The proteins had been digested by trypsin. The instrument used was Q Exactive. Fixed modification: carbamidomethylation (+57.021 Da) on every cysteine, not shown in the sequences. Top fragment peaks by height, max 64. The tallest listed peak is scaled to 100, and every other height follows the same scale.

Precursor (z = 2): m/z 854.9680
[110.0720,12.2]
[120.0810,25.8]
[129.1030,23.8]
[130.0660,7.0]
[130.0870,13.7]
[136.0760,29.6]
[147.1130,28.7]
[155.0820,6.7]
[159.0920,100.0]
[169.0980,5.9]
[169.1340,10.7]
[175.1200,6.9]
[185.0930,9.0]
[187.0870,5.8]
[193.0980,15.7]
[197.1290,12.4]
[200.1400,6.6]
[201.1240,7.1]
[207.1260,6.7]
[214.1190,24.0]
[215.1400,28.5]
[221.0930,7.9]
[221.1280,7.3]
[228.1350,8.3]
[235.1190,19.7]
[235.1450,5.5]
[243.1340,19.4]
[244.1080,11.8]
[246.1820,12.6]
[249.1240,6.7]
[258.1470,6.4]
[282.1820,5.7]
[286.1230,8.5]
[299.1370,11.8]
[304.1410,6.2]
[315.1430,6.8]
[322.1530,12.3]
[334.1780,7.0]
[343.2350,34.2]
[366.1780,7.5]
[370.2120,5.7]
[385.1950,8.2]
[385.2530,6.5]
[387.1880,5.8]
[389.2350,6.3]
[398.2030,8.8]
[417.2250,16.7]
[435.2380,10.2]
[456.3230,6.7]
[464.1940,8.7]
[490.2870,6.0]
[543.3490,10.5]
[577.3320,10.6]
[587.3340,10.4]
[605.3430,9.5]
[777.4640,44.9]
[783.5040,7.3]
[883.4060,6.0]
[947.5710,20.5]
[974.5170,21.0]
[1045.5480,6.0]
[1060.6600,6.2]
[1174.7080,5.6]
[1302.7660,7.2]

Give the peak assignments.
147.11: y1 +K
246.18: y2 +V
343.24: y3 +P
456.32: y4 +L
543.35: y5 +S
777.46: y7 +PH
947.57: y9 +GL
1060.66: y10 +L
1174.71: y11 +N
1302.77: y13 +GA
221.09: b2 +GY
464.19: b4 +WG
129.10: y1-H2O
130.09: y1-NH3
193.10: a2
169.13: PV-CO internal
197.13: PV internal
200.14: NL-CO internal
201.12: SL internal
207.13: PH-CO internal
228.14: NL internal
235.12: PH internal
244.11: WG internal
304.14: PHS-H2O internal
322.15: PHS internal
435.24: LPHS internal
110.07: immonium H
136.08: immonium Y
159.09: immonium W

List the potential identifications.
* GYWGANLGLPHSLPVK 0.90

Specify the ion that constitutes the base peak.
m/z 159.0920 is identified as immonium W, representing the immonium ion of tryptophan.

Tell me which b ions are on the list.
b2 and b4.

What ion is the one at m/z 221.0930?
mz=221.0930; ion=b2; description=the first 2 residues (GY), charge 1+

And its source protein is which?
Small ribosomal subunit protein uS5 (NCU06047, Q7S503), residues 152 to 167.